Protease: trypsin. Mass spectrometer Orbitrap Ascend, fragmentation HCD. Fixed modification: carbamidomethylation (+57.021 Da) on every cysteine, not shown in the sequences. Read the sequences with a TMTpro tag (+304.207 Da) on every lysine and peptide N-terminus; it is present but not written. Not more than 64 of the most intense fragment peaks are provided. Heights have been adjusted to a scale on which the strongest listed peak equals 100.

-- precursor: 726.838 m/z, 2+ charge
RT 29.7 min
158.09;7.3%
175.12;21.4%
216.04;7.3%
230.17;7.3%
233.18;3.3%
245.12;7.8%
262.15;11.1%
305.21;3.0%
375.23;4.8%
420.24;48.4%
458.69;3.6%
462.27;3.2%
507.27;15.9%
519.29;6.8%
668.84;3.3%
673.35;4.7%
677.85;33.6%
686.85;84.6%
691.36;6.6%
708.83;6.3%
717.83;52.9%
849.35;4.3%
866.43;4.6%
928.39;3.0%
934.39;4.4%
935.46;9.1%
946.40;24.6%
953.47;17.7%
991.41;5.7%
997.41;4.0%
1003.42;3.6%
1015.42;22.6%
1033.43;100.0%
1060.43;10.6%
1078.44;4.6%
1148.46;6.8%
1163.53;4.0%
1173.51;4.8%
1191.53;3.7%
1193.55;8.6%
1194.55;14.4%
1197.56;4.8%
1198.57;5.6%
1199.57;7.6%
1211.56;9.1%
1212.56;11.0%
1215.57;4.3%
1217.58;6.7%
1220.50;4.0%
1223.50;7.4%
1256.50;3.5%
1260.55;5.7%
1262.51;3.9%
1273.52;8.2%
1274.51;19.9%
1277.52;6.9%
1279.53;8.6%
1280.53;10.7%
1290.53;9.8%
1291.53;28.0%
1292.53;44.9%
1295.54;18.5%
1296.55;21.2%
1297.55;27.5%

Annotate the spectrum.
175.12 -> y1; 262.15 -> y2; 375.23 -> y3; 462.27 -> y4; 519.29 -> y5; 849.35 -> y7; 946.40 -> y8; 1033.43 -> y9; 420.24 -> b1; 507.27 -> b2; 691.36 -> b4; 934.39 -> b5; 991.41 -> b6; 1078.44 -> b7; 1191.53 -> b8; 158.09 -> y1-NH3; 245.12 -> y2-NH3; 928.39 -> y8-H2O; 1015.42 -> y9-H2O; 673.35 -> b4-H2O; 1060.43 -> b7-H2O; 1173.51 -> b8-H2O; 1260.55 -> b9-H2O; 1163.53 -> a8; 677.85 -> prec-H3PO4 2+; 717.83 -> prec-H2O 2+; 216.04 -> Y(ph) immonium; 305.21 -> tag ion

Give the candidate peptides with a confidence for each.
1) DSPSY(ph)GSLSR (confidence 99%)

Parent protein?
Splicing regulator ARVCF (ARVCF, O00192), residues 197 to 206.

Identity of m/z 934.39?
That peak, m/z 934.39, is b5: the first 5 residues (DSPSY), charge 1+.

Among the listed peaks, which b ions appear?
b1, b2, b4, b5, b6, b7 and b8.